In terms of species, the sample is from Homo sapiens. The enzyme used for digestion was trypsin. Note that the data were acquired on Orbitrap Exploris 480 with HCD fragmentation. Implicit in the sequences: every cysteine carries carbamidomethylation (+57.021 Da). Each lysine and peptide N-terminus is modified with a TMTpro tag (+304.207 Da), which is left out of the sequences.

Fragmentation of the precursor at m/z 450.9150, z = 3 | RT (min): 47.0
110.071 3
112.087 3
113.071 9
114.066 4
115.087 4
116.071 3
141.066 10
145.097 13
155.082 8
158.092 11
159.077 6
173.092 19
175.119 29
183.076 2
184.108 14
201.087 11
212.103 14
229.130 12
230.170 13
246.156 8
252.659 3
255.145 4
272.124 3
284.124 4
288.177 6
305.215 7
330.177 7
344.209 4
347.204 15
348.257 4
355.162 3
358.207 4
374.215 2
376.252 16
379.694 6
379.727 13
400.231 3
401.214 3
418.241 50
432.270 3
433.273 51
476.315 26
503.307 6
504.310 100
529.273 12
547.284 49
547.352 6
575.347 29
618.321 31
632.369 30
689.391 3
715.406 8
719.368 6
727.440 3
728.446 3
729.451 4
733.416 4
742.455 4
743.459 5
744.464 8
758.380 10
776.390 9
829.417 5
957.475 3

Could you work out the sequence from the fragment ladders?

Neutral precursor mass: 1349.723 Da, from m/z 450.9150 at charge 3+.

y ladder, starting at 19.018 for water plus a proton, read from the C-terminus:
y1 175.119: +156.101 = R
y2 246.156: +71.037 = A
y3 347.204: +101.048 = T
y4 418.241: +71.037 = A
y5 547.284: +129.043 = E
y6 618.321: +71.037 = A
y7 719.368: +101.047 = T
y8 776.390: +57.022 = G
Whole peptide (MH+) minus the last y ion: 574.34 = possibly N + R, after taking off the terminal +304.21

The b ladder begins at 1.007 (a proton) and is read from the N-terminus:
b1 376.252: +375.245 = A with the terminal +304.21
b2 433.273: +57.021 = G
b3 504.310: +71.037 = A
b4 575.347: +71.037 = A
b5 632.369: +57.022 = G
b6 733.416: +101.047 = T

AGAAGTAEATAR matches; calculated mass 1349.722 Da.

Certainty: confident
What each peak is:
y1: 175.119
y2: 246.156
y3: 347.204
y4: 418.241
y5: 547.284
y6: 618.321
y7: 719.368
y8: 776.390
b1: 376.252
b2: 433.273
b3: 504.310
b4: 575.347
b5: 632.369
b6: 733.416
y1-NH3: 158.092
y2-NH3: 229.130
y3-NH3: 330.177
y4-H2O: 400.231
y4-NH3: 401.214
y5-H2O: 529.273
y8-H2O: 758.380
y8-H2O^2: 379.694
y9-H2O: 829.417
y11-H2O: 957.475
b6-H2O: 715.406
a1: 348.257
a3: 476.315
a4: 547.352
internal-GT-H2O: 141.066
internal-TA-CO: 145.097
internal-TA-H2O: 155.082
internal-GT: 159.077
internal-TA: 173.092
internal-AE-H2O: 183.076
internal-AE: 201.087
internal-AEA: 272.124
imm R-NH3: 112.087
whole tag: 305.215